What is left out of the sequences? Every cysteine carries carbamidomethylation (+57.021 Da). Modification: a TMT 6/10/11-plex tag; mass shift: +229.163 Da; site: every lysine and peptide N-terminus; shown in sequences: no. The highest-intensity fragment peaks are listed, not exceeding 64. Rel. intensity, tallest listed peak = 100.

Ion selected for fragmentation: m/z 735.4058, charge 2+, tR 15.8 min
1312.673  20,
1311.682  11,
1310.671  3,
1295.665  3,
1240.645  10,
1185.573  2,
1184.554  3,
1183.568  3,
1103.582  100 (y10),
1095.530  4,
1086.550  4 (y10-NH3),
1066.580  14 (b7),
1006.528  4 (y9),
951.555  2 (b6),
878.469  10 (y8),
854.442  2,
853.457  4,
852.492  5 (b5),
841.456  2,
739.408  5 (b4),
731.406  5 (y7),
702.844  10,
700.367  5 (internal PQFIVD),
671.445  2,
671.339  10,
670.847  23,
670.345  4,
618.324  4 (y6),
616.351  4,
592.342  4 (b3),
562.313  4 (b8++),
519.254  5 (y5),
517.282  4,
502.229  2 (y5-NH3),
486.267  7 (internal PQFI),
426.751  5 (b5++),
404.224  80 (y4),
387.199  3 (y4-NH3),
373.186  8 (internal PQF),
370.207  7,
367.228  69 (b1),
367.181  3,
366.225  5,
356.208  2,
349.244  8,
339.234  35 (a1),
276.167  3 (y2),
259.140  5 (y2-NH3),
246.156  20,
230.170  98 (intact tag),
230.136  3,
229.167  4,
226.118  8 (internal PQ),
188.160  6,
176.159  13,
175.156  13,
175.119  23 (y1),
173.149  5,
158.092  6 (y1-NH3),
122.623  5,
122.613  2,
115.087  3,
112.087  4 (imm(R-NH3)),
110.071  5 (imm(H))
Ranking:
  HPQFIVDGATR [99%]
Chemical formula: C63[13C]4H105N18[15N]O18 | Precursor mass error: -1.3 ppm | Explained intensity: 70% | Precursor neutral mass: 1468.797 Da | Residues the ladder does not order: none

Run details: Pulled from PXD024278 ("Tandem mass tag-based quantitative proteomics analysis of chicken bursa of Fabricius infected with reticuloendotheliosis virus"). The sample originates from Gallus gallus. Digestion: trypsin. The measurements used Q Exactive Plus as the mass spectrometer and HCD for fragmentation.